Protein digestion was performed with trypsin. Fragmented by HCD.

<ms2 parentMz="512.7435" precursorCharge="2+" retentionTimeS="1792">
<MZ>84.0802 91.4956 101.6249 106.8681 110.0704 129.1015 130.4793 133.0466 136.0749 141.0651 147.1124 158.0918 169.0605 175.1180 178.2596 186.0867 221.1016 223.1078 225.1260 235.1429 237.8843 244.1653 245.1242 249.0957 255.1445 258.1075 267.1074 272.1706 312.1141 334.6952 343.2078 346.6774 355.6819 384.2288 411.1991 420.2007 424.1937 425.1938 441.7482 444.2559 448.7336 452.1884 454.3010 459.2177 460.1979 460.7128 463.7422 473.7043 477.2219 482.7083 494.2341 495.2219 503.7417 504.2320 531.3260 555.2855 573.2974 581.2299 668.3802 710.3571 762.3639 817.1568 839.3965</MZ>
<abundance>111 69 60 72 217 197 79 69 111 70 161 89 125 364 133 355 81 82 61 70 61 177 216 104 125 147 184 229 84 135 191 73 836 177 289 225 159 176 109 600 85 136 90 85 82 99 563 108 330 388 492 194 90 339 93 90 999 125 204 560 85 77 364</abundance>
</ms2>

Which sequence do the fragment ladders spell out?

With m/z 512.7435 and charge 2+, the precursor has a neutral mass of 1023.472 Da.

The y ions, taken from the C-terminus, build up from water plus a proton (19.018):
y1 175.1180: +156.1002 = R
y2 272.1706: +97.0526 = P
y3 343.2078: +71.0372 = A
y4 444.2559: +101.0481 = T
y5 573.2974: +129.0415 = E
y6 710.3571: +137.0597 = H
y7 839.3965: +129.0394 = E
Difference between MH+ and the last y ion: 185.08 = a gap that may be A + N, or G + Q (this step gives no order)

In the b series, reading runs from the N-terminus and begins at a proton (1.007):
b2 186.0867: +185.0794 = a gap that may be A + N, or G + Q (this step gives no order)
b4 452.1884: +266.1017 = a gap that may be E + H (this step gives no order)
b5 581.2299: +129.0415 = E

Combined: {185.0794}EHETAPR. These steps give only the mass of each gap.

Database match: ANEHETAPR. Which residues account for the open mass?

185.0794 Da is AN, whose residues add up to 185.080.
Total: 1023.473 Da calculated, 1023.472 Da from the precursor.

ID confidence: secure, 99%
Peak labels:
- y1+, 175.1180
- y2+, 272.1706
- y3+, 343.2078
- y4+, 444.2559
- y5+, 573.2974
- y6+, 710.3571
- y6++, 355.6819
- y7+, 839.3965
- y7++, 420.2007
- y8++, 477.2219
- b2+, 186.0867
- b4+, 452.1884
- b5+, 581.2299
- y2-NH3+, 255.1445
- y5-H2O+, 555.2855
- y6-H2O++, 346.6774
- y7-H2O++, 411.1991
- b2-NH3+, 169.0605
- a2+, 158.0918
- a4+, 424.1937
- parent-H2O++, 503.7417
- parent-NH3++, 504.2320
- int. EH-H2O, 249.0957
- int. EH, 267.1074
- imm H, 110.0704